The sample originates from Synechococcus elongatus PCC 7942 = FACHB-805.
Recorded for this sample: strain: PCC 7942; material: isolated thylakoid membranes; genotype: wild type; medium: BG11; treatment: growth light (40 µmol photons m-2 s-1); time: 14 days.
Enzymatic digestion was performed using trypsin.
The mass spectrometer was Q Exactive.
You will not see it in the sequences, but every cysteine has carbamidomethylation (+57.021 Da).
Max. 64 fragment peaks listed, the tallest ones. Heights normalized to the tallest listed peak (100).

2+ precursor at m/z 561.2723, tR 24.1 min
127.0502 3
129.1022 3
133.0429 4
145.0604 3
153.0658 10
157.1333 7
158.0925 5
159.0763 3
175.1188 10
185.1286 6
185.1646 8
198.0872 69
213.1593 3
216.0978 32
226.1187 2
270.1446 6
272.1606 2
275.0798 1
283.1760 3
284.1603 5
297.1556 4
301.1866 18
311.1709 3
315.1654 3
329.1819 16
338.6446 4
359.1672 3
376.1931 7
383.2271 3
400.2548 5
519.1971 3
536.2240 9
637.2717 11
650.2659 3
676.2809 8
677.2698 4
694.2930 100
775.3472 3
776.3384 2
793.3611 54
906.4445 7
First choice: GSALVGTCGGSR (prob. 99%)
Chemical formula: C43H76N16O17S | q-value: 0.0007 | From protein: Phycobilisome rod linker polypeptide (Synpcc7942_1049, Q31PE0) | Position in protein: 207-218 | Organism: Synechococcus elongatus | Precursor neutral mass: 1120.530 Da | Peptide ends: one end was not made by the enzyme
Identified fragments: y1 +R at 175.12 | y4 +GGS at 376.19 | y5 +C at 536.22 | y6 +T at 637.27 | y7 +G at 694.29 | y8 +V at 793.36 | y9 +L at 906.44 | b2 +GS at 145.06 | b3 +A at 216.10 | b4 +L at 329.18 | y1-NH3 at 158.09 | y4-NH3 at 359.17 | y5-NH3 at 519.20 | y7-H2O at 676.28 | y7-NH3 at 677.27 | y7-H2O++ at 338.64 | y8-H2O at 775.35 | y8-NH3 at 776.34 | b2-H2O at 127.05 | b3-H2O at 198.09 | b4-H2O at 311.17 | a4 at 301.19 | internal-AL-CO at 157.13 | internal-SA at 159.08 | internal-AL at 185.13 | internal-LV-CO at 185.16 | internal-LV at 213.16 | internal-SAL at 272.16 | internal-CGG at 275.08 | imm C(cam) at 133.04